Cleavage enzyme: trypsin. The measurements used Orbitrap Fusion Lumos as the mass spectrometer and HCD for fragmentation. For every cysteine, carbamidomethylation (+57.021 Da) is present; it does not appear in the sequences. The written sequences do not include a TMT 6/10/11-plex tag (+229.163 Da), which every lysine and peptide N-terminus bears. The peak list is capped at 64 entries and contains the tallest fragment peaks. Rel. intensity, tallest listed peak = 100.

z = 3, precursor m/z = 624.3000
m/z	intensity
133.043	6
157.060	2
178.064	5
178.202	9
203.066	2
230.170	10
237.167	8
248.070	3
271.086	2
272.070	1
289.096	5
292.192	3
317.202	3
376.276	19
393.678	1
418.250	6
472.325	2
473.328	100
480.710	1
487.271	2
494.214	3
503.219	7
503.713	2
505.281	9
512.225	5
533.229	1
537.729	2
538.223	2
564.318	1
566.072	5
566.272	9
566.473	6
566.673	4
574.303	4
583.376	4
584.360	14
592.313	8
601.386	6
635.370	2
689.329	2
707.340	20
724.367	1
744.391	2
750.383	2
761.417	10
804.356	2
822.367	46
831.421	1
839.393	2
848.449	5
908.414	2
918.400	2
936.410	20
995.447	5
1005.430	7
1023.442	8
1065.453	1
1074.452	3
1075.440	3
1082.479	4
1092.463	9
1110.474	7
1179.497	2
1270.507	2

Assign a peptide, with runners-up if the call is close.
STSSDDNSSCQPK
Assignment confidence: 99%

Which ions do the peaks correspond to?
376.276 is y1+, 473.328 is y2+, 237.167 is y2++, 601.386 is y3+, 761.417 is y4+, 848.449 is y5+, 317.202 is b1+, 418.250 is b2+, 505.281 is b3+, 592.313 is b4+, 707.340 is b5+, 822.367 is b6+, 936.410 is b7+, 1023.442 is b8+, 1110.474 is b9+, 1270.507 is b10+, 583.376 is y3-H2O+, 584.360 is y3-NH3+, 744.391 is y4-NH3+, 831.421 is y5-NH3+, 487.271 is b3-H2O+, 574.303 is b4-H2O+, 689.329 is b5-H2O+, 804.356 is b6-H2O+, 918.400 is b7-H2O+, 1005.430 is b8-H2O+, 1092.463 is b9-H2O+, 564.318 is a4+, 908.414 is a7+, 995.447 is a8+, 1082.479 is a9+, 203.066 is internal SD, 248.070 is internal SC, 289.096 is internal CQ, 133.043 is immonium C(cam), 230.170 is whole tag

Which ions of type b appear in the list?
b1, b2, b3, b4, b5, b6, b7, b8, b9 and b10.